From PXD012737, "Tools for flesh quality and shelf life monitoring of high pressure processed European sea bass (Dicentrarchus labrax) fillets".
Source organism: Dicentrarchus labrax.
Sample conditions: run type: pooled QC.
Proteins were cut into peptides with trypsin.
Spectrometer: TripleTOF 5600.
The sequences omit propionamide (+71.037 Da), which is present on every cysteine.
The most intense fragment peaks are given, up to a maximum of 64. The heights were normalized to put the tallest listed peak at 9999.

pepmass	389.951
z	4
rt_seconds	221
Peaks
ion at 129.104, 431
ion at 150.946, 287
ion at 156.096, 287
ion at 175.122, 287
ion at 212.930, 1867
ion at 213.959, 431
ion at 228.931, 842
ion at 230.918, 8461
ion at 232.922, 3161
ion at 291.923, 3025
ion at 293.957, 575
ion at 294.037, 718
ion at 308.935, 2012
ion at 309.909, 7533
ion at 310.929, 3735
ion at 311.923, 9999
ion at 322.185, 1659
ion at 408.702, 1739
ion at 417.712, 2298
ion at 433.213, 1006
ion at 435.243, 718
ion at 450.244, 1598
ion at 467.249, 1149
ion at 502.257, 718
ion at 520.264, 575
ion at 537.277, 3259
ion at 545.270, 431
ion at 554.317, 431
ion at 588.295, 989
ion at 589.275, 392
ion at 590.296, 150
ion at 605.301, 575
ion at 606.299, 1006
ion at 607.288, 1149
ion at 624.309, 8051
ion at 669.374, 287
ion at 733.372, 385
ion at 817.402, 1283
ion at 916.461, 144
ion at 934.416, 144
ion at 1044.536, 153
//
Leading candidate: KKGGSM[Oxidation]QTVSSQFR
Certainty: very high
Alternative assignments: -
Modifications: oxidation on M6
Chemical formula: C64H109N21O22S
Calculated mass: 1555.7777 Da
Intensity explained: 36%
Bond coverage: 8 of 13
Measured neutral mass: 1555.775 Da
Annotated peaks: 129.104 is b2++, 322.185 is y2, 408.702 is b8-H2O++, 417.712 is b8++, 433.213 is y3-NH3, 450.244 is y3, 467.249 is b9++, 502.257 is b10-NH3++, 537.277 is y4, 545.270 is b11-H2O++, 605.301 is b6, 606.299 is y5-H2O, 607.288 is y5-NH3, 624.309 is y5, 733.372 is b7, 817.402 is b8-NH3, 916.461 is b9-NH3